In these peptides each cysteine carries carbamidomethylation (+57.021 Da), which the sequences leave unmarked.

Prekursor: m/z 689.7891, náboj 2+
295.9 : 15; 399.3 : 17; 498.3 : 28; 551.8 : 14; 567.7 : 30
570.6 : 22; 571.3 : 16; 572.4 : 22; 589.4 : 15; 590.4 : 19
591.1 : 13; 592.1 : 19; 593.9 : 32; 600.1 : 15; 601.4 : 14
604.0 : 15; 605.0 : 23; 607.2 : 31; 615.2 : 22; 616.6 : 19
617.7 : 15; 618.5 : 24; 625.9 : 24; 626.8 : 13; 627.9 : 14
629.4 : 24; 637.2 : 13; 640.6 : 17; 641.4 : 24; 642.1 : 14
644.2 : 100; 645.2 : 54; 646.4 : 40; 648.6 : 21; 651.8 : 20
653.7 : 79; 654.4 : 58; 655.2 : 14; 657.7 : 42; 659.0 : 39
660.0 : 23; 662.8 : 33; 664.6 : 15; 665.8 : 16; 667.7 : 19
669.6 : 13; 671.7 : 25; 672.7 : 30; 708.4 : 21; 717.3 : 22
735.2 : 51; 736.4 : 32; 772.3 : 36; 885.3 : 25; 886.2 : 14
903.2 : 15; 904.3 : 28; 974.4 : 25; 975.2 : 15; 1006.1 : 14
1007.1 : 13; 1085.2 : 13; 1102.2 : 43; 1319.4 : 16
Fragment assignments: 644.2 [y7], 772.3 [y8], 607.2 [b6], 735.2 [b7], 974.4 [b10], 717.3 [b7-H2O], 885.3 [b9-H2O], 645.2 [y7 isotope], 886.2 [b9-H2O isotope], 975.2 [b10 isotope]
Proposed peptides:
  GVESSM(ox)QPAAGAEE (prob. 0.90)
Mods: oxidation on M6 | Formula: C54H87N15O25S | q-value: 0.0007 | Source protein: Ubiquinol oxidase subunit 2 (cyoA, Q88PN7) | Protein positions: 300-313 | Species: Pseudomonas putida | Order not shown by the fragments: G1-M6, P8-A10, G11-E14

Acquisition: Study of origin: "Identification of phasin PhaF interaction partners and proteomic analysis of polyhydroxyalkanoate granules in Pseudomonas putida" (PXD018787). Sample from Pseudomonas putida KT2440. Sample conditions: strain: KT2440; material: PHA granules; medium: M63 nitrogen-limited minimal medium with 15 mM sodium octanoate; time: 24 hours; extract: glycerol gradient granule isolation. Digestion: trypsin. Fragmentation by CID; spectra measured on LTQ Orbitrap Velos. Fragment tolerance: 0.5 m/z.